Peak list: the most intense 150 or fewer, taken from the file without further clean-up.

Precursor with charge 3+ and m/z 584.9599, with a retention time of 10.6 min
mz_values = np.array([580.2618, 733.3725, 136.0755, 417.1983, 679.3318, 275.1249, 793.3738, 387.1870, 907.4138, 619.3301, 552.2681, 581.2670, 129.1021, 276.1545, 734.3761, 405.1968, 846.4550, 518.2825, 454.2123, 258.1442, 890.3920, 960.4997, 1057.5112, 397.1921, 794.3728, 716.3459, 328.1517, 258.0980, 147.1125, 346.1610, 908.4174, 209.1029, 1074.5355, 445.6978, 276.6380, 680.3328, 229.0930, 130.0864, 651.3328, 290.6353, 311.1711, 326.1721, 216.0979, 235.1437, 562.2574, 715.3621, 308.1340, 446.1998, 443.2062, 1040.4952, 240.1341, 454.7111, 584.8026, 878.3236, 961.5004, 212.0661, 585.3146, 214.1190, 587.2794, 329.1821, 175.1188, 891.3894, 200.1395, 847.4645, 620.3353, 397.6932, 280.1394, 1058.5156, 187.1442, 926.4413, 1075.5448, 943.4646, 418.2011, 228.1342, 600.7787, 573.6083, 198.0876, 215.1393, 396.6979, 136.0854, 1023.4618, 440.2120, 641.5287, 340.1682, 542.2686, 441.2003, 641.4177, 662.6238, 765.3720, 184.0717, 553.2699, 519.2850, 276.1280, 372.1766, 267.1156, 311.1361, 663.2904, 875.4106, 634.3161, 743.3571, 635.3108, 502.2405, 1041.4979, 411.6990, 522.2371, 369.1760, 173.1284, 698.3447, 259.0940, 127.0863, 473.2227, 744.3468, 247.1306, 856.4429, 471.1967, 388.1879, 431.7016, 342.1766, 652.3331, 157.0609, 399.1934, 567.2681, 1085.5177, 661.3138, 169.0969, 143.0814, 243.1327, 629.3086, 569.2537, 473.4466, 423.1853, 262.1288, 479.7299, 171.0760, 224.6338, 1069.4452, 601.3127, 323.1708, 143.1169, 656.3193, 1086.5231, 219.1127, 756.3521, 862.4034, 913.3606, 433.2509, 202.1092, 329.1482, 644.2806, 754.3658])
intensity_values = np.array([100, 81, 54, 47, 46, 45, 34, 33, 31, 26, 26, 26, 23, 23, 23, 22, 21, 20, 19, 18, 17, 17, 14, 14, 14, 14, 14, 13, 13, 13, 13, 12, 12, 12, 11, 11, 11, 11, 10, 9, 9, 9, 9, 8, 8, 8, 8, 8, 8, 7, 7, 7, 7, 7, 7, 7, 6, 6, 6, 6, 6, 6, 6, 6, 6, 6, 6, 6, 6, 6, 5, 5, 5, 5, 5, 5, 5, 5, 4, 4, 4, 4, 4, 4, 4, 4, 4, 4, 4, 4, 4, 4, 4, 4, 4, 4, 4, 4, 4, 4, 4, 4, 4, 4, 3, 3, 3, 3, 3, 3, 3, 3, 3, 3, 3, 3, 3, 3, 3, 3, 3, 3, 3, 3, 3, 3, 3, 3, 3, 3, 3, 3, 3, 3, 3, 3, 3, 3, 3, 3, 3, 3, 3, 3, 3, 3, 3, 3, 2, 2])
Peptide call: HHAAYVNNLNTIEEK (confidence 0.99)
Mods: none; Formula: C76H117N23O25; Monoisotopic mass: 1751.8591 Da; Mass error: -0.7 ppm; Bond coverage: 13 of 14; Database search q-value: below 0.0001; Observed mass: 1751.858 Da
Assigned peaks: 129.1021 is y1-H2O, 130.0864 is y1-NH3, 136.0755 is Y immonium, 143.0814 is internal-AA, 147.1125 is y1, 187.1442 is internal-TI-CO, 198.0876 is internal-NT-H2O, 200.1395 is internal-NL-CO, 209.1029 is b4++, 214.1190 is internal-VN, 215.1393 is internal-TI, 216.0979 is internal-NT, 228.1342 is internal-NL, 229.0930 is internal-NN, 243.1327 is internal-IE, 247.1306 is a2, 258.1442 is y2-H2O, 259.0940 is internal-EE, 275.1249 is b2, 276.1280 is b2 iso1, 276.1545 is y2, 280.1394 is internal-HAA, 290.6353 is b5++, 311.1711 is internal-LNT-H2O, 328.1517 is b3-H2O, 329.1821 is internal-LNT, 340.1682 is b6++, 342.1766 is internal-NNL, 346.1610 is b3, 372.1766 is internal-IEE, 387.1870 is y3-H2O, 388.1879 is y3-H2O iso1, 397.1921 is b7++, 397.6932 is b7++ iso1, 399.1934 is b4-H2O, 405.1968 is y3, 417.1983 is b4, 418.2011 is b4 iso1, 443.2062 is internal-HAAY, 445.6978 is b8-NH3++, 446.1998 is b8-NH3++ iso1, 454.2123 is b8++, 454.7111 is b8++ iso1, 473.2227 is internal-TIEE, 502.2405 is b9-NH3++, 518.2825 is y4, 519.2850 is y4 iso1, 552.2681 is a5, 553.2699 is a5 iso1, 562.2574 is b5-H2O, 580.2618 is b5, 581.2670 is b5 iso1, 601.3127 is y5-H2O, 619.3301 is y5, 620.3353 is y5 iso1, 651.3328 is a6, 652.3331 is a6 iso1, 661.3138 is b6-H2O, 679.3318 is b6, 680.3328 is b6 iso1, 715.3621 is y6-H2O, 716.3459 is y6-NH3, 733.3725 is y6, 734.3761 is y6 iso1, 793.3738 is b7, 794.3728 is b7 iso1, 846.4550 is y7, 847.4645 is y7 iso1, 890.3920 is b8-NH3, 891.3894 is b8-NH3 iso1, 907.4138 is b8, 908.4174 is b8 iso1, 943.4646 is y8-NH3, 960.4997 is y8, 961.5004 is y8 iso1, 1057.5112 is y9-NH3, 1058.5156 is y9-NH3 iso1, 1074.5355 is y9, 1075.5448 is y9 iso1

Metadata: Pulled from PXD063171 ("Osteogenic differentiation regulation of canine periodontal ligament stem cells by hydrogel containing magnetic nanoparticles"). The specimen is from Canis lupus lupus. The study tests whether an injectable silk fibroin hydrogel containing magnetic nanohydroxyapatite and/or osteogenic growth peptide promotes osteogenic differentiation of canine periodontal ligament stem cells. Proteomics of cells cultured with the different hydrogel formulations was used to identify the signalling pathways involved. Recorded for this sample: material: periodontal ligament stem cells. The digestion used trypsin. Acquisition instrument: Q Exactive.